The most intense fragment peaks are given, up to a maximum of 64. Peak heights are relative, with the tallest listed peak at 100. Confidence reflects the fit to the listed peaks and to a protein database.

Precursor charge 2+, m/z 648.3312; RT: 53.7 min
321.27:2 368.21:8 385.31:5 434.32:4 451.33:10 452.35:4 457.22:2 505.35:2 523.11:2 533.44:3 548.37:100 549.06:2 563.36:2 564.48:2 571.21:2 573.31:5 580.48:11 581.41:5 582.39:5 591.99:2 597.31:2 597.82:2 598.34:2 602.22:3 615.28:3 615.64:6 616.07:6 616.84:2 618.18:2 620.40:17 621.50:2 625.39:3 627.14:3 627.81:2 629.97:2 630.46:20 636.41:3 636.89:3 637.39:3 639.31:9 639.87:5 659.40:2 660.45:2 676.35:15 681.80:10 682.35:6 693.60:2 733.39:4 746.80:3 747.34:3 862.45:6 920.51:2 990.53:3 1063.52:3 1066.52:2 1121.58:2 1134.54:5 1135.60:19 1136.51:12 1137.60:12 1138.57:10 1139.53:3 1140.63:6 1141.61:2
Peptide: [TMTpro]-AEDIEQMR, probability 0.99
Modified residues: a TMTpro tag on the N-terminus | Monoisotopic mass: 1294.6512 Da | Explained intensity: 17% | Backbone bonds with an ion: 6 of 7 | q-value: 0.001 | Neutral mass: 1294.648 Da | Order taken from the database: E2-D3
Ions assigned: y3 at 434.32, b3-H2O at 602.22, b3 at 620.40, b3 iso1 at 621.50, prec-H2O(2+) at 639.31, y5-NH3 at 659.40, y5 at 676.35, b4 at 733.39, b5 at 862.45, y7 at 920.51, b6 at 990.53, b7 at 1121.58

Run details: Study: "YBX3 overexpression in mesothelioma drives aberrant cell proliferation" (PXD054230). Species sampled: Homo sapiens. Sample details: material: cultured cells; extract: OOPS interface (RNA-bound proteins); mixed conditions: mesothelioma patient-derived cell lines 7T, 8T, 13T and healthy primary control cells. enzyme=trypsin. Fragmentation: CID; instrument: Orbitrap Fusion Lumos. MS2 resolution: low (0.5 m/z tolerance).